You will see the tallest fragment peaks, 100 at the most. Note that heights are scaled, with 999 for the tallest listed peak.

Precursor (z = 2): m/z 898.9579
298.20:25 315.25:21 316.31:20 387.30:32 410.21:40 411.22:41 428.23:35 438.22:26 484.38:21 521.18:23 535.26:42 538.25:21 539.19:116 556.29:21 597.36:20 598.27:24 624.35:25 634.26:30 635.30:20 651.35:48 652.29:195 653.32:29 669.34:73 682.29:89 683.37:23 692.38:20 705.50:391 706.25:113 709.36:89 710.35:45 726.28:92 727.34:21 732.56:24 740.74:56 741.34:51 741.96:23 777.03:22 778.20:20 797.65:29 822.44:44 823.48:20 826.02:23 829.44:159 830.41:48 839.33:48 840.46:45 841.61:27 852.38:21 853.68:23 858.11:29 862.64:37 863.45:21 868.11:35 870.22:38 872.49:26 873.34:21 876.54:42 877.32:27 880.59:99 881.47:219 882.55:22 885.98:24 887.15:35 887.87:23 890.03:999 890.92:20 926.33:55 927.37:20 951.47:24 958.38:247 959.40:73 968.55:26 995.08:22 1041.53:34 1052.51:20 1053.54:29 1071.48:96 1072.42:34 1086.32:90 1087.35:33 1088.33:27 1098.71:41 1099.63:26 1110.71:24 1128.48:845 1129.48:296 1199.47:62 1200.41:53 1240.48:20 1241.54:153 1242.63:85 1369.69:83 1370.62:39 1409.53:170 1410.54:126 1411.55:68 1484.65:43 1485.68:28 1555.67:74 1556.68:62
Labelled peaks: {"y5": 535.26, "y6": 682.29, "y7": 829.44, "y8": 958.38, "y9": 1071.48, "y10": 1128.48, "y11": 1241.54, "y12": 1369.69, "y13": 1484.65, "y14": 1555.67, "b4": 428.23, "b5": 556.29, "b6": 669.34, "b7": 726.28, "b8": 839.33, "b9": 968.55, "y9-H2O": 1053.54, "b4-H2O": 410.21, "b4-NH3": 411.22, "b5-H2O": 538.25, "b5-NH3": 539.19, "b6-H2O": 651.35, "b6-NH3": 652.29, "b7-NH3": 709.36, "b8-NH3": 822.44, "b9-NH3": 951.47, "precursor-H2O^2": 890.03, "b6-NH3 M+1": 653.32, "y6 M+1": 683.37, "b7-NH3 M+1": 710.35, "b7 M+1": 727.34, "b8-NH3 M+1": 823.48, "y7 M+1": 830.41, "y8 M+1": 959.40, "y9 M+1": 1072.42, "y10 M+1": 1129.48, "y11 M+1": 1242.63, "y12 M+1": 1370.62, "y13 M+1": 1485.68, "y14 M+1": 1556.68}
Best hit: QLADQIGLEFFETSAK
How sure: confident
Monoisotopic mass: 1795.8992 Da
Precursor mass error: +1.1 ppm
Cleavages seen: 10 of 15
Neutral mass: 1795.901 Da

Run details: The sample was obtained from Magallana gigas. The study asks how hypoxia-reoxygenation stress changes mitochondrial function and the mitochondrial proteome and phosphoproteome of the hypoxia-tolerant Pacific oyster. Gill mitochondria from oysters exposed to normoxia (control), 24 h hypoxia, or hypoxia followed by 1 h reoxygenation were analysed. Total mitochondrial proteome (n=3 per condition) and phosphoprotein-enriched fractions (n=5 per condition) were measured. Sample details: material: gill mitochondria; extract: phosphoprotein-enriched mitochondrial proteins. Digestion of the proteins employed trypsin. Expect fragment mass errors of up to 0.5 m/z.